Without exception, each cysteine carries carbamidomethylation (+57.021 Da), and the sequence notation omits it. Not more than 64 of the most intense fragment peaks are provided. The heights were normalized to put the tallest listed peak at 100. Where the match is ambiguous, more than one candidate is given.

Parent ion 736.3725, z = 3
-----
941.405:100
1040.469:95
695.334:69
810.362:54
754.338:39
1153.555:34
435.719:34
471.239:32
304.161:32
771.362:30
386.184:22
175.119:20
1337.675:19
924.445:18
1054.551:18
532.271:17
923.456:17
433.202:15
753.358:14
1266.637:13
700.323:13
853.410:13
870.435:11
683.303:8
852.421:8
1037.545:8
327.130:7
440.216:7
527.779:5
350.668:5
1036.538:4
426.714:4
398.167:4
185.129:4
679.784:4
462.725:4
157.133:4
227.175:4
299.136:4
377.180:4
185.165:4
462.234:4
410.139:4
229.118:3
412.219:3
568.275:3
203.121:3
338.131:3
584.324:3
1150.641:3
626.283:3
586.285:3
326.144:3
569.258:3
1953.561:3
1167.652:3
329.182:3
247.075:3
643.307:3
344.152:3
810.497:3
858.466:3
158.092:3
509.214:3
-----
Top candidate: QSGALENAVALLVMDYVEER 99%
Molecular formula: C95H155N25O33S; Precursor error: +0.8 ppm; Explained intensity: 81%; Bond coverage: 15 of 19; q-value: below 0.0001; Protein match: Uncharacterized protein (B9G79_13675, A0A1Z3NAT4); Taxon: Bdellovibrio bacteriovorus; Neutral mass: 2206.096 Da; Order taken from the database: Q1-A4, L5-E6
Peak labels:
175.119 → y1
304.161 → y2
433.202 → y3
532.271 → y4
695.334 → y5
810.362 → y6
941.405 → y7
1040.469 → y8
1153.555 → y9
1266.637 → y10
1337.675 → y11
344.152 → b4
586.285 → b6
700.323 → b7
771.362 → b8
870.435 → b9
1054.551 → b11
158.092 → y1-17
326.144 → b4-18
327.130 → b4-17
440.216 → b5-17
568.275 → b6-18
569.258 → b6-17
683.303 → b7-17
753.358 → b8-18
754.338 → b8-17
852.421 → b9-18
853.410 → b9-17
923.456 → b10-18
924.445 → b10-17
1036.538 → b11-18
157.133 → int(AL-28)
185.129 → int(AL)
227.175 → int(LL)
229.118 → int(VE)
247.075 → int(MD)
329.182 → int(SGAL)
410.139 → int(MDY)

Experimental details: The sample: organism: Bdellovibrio bacteriovorus; material: cells; extract: whole cell extract; method: Q Exactive, HCD, 120 min gradient. Digestion was done with trypsin. The peptide ions were fragmented by HCD.